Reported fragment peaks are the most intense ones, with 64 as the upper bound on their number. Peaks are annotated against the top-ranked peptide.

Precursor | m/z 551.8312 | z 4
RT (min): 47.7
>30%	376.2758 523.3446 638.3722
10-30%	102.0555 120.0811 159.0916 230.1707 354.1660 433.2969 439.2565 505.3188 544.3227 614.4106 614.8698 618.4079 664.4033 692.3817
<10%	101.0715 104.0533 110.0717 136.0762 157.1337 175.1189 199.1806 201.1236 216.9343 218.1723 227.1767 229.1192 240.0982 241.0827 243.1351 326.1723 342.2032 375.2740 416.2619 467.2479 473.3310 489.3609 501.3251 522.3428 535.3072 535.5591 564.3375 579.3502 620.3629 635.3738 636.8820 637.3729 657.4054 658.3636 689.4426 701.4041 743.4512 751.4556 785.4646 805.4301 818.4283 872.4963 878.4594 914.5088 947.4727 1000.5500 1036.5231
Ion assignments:
102.0555,E immonium
104.0533,M immonium
230.1707,cleaved tag
342.2032,int VIE
376.2758,y1
433.2969,y2
439.2565,y6^2
564.3375,y3
579.3502,b7^2
614.8698,b8^2
635.3738,y4
664.4033,b9^2
785.4646,b11^2
Putative peptide: [TMT6plex]-K[TMT6plex]IGEAEAAVIEAMGK[TMT6plex]
Conf.: secure
Modified residues: a TMT 6/10/11-plex tag on the N-terminus, a TMT 6/10/11-plex tag on K1 and a TMT 6/10/11-plex tag on K15
Chemical formula: C89[13C]12H173N20[15N]3O28S
Theoretical neutral mass: 2203.2855 Da
Precursor mass error: +4.6 ppm
Bonds covered: 7 of 14
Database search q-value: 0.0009
From protein: Flotillin-2 (Flot2, Q9Z2S9)
Protein's organism: Rattus norvegicus

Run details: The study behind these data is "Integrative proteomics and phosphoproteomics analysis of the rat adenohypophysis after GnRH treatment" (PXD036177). This sample is of Rattus norvegicus origin. Sample conditions: material: adenohypophysis; multiplexed conditions: negative control and GnRH (gonadorelin) treated. Digestion: trypsin. Instrument = Q Exactive HF; fragmentation = HCD.